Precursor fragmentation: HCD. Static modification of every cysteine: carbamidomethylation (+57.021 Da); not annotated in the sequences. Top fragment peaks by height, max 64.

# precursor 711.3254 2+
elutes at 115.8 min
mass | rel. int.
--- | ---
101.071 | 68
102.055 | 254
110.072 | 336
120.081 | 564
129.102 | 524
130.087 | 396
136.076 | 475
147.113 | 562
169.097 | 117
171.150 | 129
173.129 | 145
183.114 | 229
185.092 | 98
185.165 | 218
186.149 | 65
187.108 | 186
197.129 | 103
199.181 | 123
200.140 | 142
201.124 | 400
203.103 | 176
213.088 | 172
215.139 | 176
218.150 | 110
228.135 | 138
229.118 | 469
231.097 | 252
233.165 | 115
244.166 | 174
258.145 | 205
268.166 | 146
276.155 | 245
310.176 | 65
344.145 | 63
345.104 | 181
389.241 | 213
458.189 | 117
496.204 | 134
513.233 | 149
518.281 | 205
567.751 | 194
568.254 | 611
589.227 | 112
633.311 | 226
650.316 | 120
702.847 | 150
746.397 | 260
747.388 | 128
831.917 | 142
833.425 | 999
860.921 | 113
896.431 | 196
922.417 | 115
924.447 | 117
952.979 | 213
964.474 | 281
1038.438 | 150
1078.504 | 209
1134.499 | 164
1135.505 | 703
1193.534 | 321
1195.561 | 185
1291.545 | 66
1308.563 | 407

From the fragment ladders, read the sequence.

Precursor m/z 711.3254, charge 2+, neutral mass 1420.636 Da.

y series, read from the C-terminus, starting from water plus a proton (19.018):
y1 147.113: +128.095 = K
y2 276.155: +129.042 = E
y3 389.241: +113.086 = L/I
y4 518.281: +129.040 = E
y5 633.311: +115.030 = D
y6 746.397: +113.086 = L/I
y7 833.425: +87.028 = S
y8 964.474: +131.049 = M
y9 1078.504: +114.030 = N
y10 1193.534: +115.030 = D
y11 1308.563: +115.029 = D
Intact peptide (MH+) less the final y ion: 113.08 = L/I

Here is the b series, read from the N-terminus and starting from a proton (1.007):
b2 229.118: +228.111 = possibly D + L/I, or E + V, or M + P (order not shown)
b3 344.145: +115.027 = D
b4 458.189: +114.044 = N
b5 589.227: +131.038 = M

The assignment is IDDNMSLDEIEK, and calculation gives its mass as 1420.639 Da. Caveat: nothing in these steps tells L from I.

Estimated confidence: very strong, 99%
Annotation:
- 147.113: y1
- 276.155: y2
- 389.241: y3
- 518.281: y4
- 633.311: y5
- 746.397: y6
- 833.425: y7
- 964.474: y8
- 1078.504: y9
- 1193.534: y10
- 1308.563: y11
- 229.118: b2
- 344.145: b3
- 458.189: b4
- 589.227: b5
- 129.102: y1-H2O
- 130.087: y1-NH3
- 258.145: y2-H2O
- 1291.545: y11-NH3
- 201.124: a2
- 345.104: int DDN
- 102.055: immonium E